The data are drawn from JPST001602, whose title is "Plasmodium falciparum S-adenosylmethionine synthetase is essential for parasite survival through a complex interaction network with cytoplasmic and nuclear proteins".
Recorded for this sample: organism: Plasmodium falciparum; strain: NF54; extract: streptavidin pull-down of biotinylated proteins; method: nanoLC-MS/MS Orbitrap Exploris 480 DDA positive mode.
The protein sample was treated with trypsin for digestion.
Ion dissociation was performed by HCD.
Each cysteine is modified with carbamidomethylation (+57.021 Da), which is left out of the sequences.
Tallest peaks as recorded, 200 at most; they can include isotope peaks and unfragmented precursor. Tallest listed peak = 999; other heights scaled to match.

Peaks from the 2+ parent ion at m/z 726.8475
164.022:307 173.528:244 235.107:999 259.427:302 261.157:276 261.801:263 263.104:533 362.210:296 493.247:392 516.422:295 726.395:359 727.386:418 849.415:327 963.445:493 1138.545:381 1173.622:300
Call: DFNINENIMTNK (99%)
PTMs: none; Mass error: +6.2 ppm; Share of listed intensity explained: 54%; Bond coverage: 6 of 11; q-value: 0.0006
Peak assignments:
- 235.11: a2
- 261.16: y2
- 263.10: b2
- 362.21: y3
- 493.25: y4
- 849.42: y7
- 963.45: y8